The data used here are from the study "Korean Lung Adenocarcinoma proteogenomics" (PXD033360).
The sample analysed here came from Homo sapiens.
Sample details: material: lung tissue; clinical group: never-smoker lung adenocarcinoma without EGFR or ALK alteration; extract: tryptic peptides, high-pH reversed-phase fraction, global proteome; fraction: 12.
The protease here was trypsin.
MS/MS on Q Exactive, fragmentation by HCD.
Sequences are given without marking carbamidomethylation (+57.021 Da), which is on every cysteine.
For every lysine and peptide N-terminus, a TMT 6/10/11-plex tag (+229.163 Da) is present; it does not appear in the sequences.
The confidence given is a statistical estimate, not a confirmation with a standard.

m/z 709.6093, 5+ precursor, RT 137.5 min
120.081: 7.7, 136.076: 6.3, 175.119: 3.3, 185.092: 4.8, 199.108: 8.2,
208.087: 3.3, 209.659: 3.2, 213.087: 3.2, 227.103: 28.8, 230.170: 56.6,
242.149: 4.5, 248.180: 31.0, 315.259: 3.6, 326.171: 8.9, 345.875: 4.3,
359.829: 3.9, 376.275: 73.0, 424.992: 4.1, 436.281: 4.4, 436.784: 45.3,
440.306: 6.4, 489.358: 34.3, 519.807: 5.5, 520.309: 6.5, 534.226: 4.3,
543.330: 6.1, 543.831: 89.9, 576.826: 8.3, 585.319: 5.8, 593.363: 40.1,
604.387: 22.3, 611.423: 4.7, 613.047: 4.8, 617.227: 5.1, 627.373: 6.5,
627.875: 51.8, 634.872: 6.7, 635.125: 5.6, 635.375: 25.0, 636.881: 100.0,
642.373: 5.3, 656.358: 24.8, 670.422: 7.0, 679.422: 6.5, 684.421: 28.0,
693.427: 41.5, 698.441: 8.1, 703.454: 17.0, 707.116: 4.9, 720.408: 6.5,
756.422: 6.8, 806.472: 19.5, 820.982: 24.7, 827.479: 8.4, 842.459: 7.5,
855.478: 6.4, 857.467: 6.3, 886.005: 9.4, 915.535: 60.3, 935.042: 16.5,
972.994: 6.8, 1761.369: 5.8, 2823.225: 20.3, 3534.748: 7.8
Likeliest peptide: LKGDVDVSLPEVEGEM(+15.99)KVPDVDIK, probability 0.90
Mods: oxidation on M16
Monoisotopic mass: 3542.9929 Da
Mass error: +4.9 ppm
Matched intensity: 67%
Backbone bonds with an ion: 11 of 23
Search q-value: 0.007
Protein match: Neuroblast differentiation-associated protein AHNAK (AHNAK, Q09666)
Residues: 1337-1360
Taxon: Homo sapiens
Measured neutral mass: 3543.010 Da
Fragment assignments:
120.081: 7.7 [unassigned], 136.076: 6.3 [unassigned], 175.119: 3.3 [unassigned], 185.092: 4.8 [internal-PD-CO], 199.108: 8.2 [internal-PE-CO],
208.087: 3.3 [unassigned], 209.659: 3.2 [unassigned], 213.087: 3.2 [internal-PD], 227.103: 28.8 [internal-PE], 230.170: 56.6 [tag ion],
242.149: 4.5 [unassigned], 248.180: 31.0 [unassigned], 315.259: 3.6 [a1], 326.171: 8.9 [internal-PEV], 345.875: 4.3 [unassigned],
359.829: 3.9 [unassigned], 376.275: 73.0 [y1], 424.992: 4.1 [unassigned], 436.281: 4.4 [unassigned], 436.784: 45.3 [b4^2],
440.306: 6.4 [unassigned], 489.358: 34.3 [y2], 519.807: 5.5 [unassigned], 520.309: 6.5 [unassigned], 534.226: 4.3 [unassigned],
543.330: 6.1 [unassigned], 543.831: 89.9 [b6^2], 576.826: 8.3 [unassigned], 585.319: 5.8 [unassigned], 593.363: 40.1 [b7^2],
604.387: 22.3 [y3], 611.423: 4.7 [unassigned], 613.047: 4.8 [unassigned], 617.227: 5.1 [unassigned], 627.373: 6.5 [unassigned],
627.875: 51.8 [b8-H2O^2], 634.872: 6.7 [unassigned], 635.125: 5.6 [unassigned], 635.375: 25.0 [unassigned], 636.881: 100.0 [b8^2],
642.373: 5.3 [unassigned], 656.358: 24.8 [unassigned], 670.422: 7.0 [unassigned], 679.422: 6.5 [unassigned], 684.421: 28.0 [b9-H2O^2],
693.427: 41.5 [b9^2], 698.441: 8.1 [unassigned], 703.454: 17.0 [y4], 707.116: 4.9 [unassigned], 720.408: 6.5 [unassigned],
756.422: 6.8 [unassigned], 806.472: 19.5 [b11^2], 820.982: 24.7 [unassigned], 827.479: 8.4 [unassigned], 842.459: 7.5 [unassigned],
855.478: 6.4 [unassigned], 857.467: 6.3 [unassigned], 886.005: 9.4 [unassigned], 915.535: 60.3 [y6], 935.042: 16.5 [unassigned],
972.994: 6.8 [unassigned], 1761.369: 5.8 [unassigned], 2823.225: 20.3 [unassigned], 3534.748: 7.8 [unassigned]